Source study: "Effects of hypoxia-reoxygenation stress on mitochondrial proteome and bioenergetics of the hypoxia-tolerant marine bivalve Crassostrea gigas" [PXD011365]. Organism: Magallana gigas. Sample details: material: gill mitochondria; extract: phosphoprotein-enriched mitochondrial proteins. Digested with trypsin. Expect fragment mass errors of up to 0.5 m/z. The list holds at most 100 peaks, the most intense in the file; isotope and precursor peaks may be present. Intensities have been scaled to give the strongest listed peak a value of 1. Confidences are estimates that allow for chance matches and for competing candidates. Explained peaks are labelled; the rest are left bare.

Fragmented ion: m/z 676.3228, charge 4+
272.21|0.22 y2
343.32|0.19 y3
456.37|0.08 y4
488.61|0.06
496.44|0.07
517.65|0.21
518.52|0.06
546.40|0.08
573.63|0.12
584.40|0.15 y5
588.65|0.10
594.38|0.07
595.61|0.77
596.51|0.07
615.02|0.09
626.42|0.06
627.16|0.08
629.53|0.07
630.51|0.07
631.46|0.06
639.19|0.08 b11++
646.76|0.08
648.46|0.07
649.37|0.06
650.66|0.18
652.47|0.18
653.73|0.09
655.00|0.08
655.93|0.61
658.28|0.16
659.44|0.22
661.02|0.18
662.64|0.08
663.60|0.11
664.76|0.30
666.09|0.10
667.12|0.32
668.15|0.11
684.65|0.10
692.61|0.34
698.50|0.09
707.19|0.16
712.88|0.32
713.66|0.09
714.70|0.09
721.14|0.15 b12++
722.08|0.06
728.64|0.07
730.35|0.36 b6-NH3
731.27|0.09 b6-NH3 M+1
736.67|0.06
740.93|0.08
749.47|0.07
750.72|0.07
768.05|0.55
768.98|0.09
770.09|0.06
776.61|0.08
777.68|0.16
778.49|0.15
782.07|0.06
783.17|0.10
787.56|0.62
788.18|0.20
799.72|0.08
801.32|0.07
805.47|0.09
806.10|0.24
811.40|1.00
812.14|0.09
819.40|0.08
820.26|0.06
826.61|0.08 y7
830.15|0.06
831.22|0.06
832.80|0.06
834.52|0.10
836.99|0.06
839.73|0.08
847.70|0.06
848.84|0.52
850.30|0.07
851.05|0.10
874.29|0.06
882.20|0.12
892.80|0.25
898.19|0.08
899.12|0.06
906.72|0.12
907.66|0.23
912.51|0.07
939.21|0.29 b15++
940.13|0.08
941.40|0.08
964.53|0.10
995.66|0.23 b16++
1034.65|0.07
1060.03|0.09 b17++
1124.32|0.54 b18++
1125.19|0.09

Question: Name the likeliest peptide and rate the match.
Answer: NFQEDIKDSEAYC[Carbamidomethyl]YLLEQIAPR [99%]

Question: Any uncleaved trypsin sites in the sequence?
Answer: Missed cleavage count: 1; located after K7.

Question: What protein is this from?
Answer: Plastin-3 (CGI_10020447, K1R2D6), residues 187 to 208; the same sequence is also encoded elsewhere (other genes: 4).